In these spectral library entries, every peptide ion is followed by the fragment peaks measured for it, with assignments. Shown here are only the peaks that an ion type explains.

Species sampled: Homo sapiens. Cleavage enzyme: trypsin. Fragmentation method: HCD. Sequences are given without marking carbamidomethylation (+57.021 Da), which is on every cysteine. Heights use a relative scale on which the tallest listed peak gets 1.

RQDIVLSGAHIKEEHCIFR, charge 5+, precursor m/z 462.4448
101.071,0.06 (immonium Q); 110.071,0.19 (immonium H); 120.081,0.19 (immonium F); 173.128,0.08 (internal LS-CO); 175.118,0.06 (y1); 185.164,0.11 (internal IV-CO); 201.122,0.08 (internal LS); 213.159,0.05 (internal IV); 266.124,0.06 (internal GAH); 285.166,0.10 (b2)
322.186,0.06 (y2); 353.153,0.09 (internal SGAH); 366.683,0.11 (y5(2+)); 383.166,0.04 (b3-NH3); 400.193,1.00 (b3); 422.199,0.06 (y6-H2O(2+)); 435.271,0.09 (y3); 456.898,0.19 (y10(3+)); 485.281,0.04 (a4); 499.584,0.15 (y12(3+))
513.277,0.78 (b4); 528.595,0.68 (y13(3+)); 559.777,0.07 (y8(2+)); 566.289,0.45 (y14(3+)); 595.301,0.21 (y4); 612.344,0.33 (b5); 616.313,0.10 (y9(2+)); 684.846,0.12 (y10(2+)); 732.353,0.05 (y5); 748.874,0.11 (y12(2+))
792.388,0.28 (y13(2+)); 848.927,0.05 (y14(2+)); 990.438,0.10 (y7); 1118.540,0.11 (y8)
Match confidence: confident, 99%